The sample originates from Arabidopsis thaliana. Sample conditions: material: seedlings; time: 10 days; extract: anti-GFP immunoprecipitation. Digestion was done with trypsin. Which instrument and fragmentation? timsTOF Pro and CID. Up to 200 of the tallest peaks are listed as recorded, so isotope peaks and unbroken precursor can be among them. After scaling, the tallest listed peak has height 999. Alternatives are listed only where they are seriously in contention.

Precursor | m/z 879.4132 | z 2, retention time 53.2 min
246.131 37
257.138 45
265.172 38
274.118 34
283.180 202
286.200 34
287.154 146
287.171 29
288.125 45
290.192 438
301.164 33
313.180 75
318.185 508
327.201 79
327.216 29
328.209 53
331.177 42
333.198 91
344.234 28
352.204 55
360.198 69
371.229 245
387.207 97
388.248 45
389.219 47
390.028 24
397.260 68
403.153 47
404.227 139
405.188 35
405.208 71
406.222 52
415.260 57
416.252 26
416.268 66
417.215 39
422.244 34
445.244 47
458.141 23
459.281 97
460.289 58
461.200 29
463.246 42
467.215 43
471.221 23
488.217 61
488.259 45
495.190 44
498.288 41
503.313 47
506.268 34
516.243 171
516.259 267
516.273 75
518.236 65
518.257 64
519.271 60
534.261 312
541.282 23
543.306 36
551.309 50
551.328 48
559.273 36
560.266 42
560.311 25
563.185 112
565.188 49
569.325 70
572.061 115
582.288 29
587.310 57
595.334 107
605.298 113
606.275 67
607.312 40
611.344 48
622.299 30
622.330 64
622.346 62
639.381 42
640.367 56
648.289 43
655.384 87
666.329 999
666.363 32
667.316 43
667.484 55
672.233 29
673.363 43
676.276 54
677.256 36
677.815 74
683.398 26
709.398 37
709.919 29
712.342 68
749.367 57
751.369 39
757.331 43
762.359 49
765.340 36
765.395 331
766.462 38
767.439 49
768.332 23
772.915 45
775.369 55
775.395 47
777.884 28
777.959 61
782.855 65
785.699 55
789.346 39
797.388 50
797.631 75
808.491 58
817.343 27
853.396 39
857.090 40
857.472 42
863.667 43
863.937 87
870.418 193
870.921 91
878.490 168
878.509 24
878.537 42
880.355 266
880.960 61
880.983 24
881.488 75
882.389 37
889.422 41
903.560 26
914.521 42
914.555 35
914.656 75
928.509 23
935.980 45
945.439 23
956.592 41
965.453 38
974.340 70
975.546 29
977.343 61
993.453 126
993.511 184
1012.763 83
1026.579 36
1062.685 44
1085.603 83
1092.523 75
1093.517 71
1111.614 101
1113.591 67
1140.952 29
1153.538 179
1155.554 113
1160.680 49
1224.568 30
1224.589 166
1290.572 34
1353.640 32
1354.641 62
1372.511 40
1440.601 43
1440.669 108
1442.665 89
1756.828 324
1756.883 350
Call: [+57.0215]-FLSEAC[+57.0215]DLVFDAASR (prob. 70%)
Measured neutral mass: 1756.812 Da
Labelled peaks: internal-SEA at 288.13, a2 at 290.19, b2 at 318.19, y3 at 333.20, b3-H2O at 387.21, y4 at 404.23, b3 at 405.21, y9-H2O^2+ at 488.26, a4 at 506.27, b4-H2O at 516.24, b4 at 534.26, b5 at 605.30, y6 at 666.33, b6 at 765.34, y7 at 765.40, p-H2O^2+ at 870.42, p-H2O^2+ M+1 at 870.92, a8 at 965.45, b8 at 993.45, y9 at 993.51, b9 at 1092.52, b9 M+1 at 1093.52, y10 at 1153.54, y11 at 1224.59, y12 at 1353.64, b11 at 1354.64, y13 at 1440.67